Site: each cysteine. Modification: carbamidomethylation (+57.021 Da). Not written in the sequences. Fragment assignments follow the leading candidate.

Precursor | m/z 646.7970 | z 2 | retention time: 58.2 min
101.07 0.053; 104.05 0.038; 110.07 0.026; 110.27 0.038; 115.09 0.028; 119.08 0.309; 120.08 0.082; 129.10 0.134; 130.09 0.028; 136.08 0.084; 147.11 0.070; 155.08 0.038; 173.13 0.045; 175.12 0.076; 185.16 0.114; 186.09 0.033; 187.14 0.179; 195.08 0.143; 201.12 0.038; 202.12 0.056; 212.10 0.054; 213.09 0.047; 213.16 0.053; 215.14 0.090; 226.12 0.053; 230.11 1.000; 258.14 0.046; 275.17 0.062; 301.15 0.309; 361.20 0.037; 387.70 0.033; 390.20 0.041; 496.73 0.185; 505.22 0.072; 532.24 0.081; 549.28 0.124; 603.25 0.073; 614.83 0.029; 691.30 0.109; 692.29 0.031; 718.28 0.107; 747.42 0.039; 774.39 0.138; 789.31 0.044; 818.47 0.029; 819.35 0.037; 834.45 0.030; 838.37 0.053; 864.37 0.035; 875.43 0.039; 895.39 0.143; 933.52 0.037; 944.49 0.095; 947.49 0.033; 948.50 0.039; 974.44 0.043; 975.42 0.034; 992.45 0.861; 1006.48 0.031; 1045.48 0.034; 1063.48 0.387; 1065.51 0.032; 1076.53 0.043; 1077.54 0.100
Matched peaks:
101.07  Imm-Q
120.08  Imm-F
129.10  y(1)-H2O+
130.09  y(1)-NH3+
147.11  y(1)+
155.08  PG internal
202.12  a(2)+
212.10  b(2)-H2O+
213.09  b(2)-NH3+
226.12  APG internal
230.11  b(2)+
258.14  y(2)-NH3+
275.17  y(2)+
301.15  b(3)+
390.20  y(3)+
496.73  y(8)++
505.22  y(4)+
532.24  y(9)++
603.25  PGFWD internal
691.30  y(5)+
718.28  PGFWDD internal
838.37  y(6)+
895.39  y(7)+
974.44  y(8)-H2O+
975.42  y(8)-NH3+
992.45  y(8)+
1045.48  y(9)-H2O+
1063.48  y(9)+
Shortlist:
- TQAPGFWDDQK	0.99
Chemical formula: C58H81N15O19; Precursor error: -3.0 ppm; Bonds covered: 9 of 10; Residues whose order the peaks leave open: T1-Q2
Likely also present: VIEIQHNVMTPQPYNR/3 at m/z 647.00, with y(1)+ 175.12, b(2)+ 213.16, y(4)+ 549.28, y(6)+ 774.39, b(7)+ 834.45, y(7)+ 875.43, b(8)+ 933.52, y(8)+ 1006.48

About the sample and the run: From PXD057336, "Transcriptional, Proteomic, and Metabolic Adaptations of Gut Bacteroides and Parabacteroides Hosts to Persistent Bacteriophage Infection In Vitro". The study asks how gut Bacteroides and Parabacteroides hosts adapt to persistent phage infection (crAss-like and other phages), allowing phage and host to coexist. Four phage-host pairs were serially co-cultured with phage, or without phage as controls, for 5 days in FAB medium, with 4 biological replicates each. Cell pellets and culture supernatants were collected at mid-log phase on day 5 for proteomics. Cleavage enzyme: trypsin. The peptide ions were fragmented by HCD; the mass spectrometer was Orbitrap Exploris 480.